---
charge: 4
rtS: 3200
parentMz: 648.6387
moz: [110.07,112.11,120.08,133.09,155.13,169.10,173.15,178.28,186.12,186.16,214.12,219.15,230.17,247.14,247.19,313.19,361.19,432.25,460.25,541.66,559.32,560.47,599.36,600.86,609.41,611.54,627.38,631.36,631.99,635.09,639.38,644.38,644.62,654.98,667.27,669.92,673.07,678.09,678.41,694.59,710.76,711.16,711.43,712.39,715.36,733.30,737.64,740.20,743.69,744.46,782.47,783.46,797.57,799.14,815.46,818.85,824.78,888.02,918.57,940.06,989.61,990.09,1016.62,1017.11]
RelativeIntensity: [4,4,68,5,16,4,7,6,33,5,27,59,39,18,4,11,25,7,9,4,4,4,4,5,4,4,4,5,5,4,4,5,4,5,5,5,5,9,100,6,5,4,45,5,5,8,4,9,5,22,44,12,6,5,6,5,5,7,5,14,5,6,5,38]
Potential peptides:
1) FVNVVPTFGK[TMT6plex]K[TMT6plex]K[TMT6plex]GPNANS 45%
Peaks accounted for:
120.08: immonium F
186.12: VN-CO internal
214.12: VN internal
219.15: a2
230.17: whole tag
247.14: b2
313.19: VNV internal
361.19: b3
460.25: b4
559.32: b5
644.38: p-NH3++++
644.62: p-NH3++++ iso1
678.41: y13+++
711.43: y14+++
744.46: y15+++
782.47: y16+++
1017.11: y13++

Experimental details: The study covers Homo sapiens and Rattus norvegicus. Digestion protease: Arg-C. Instrument: Orbitrap Fusion Lumos; fragmentation: HCD.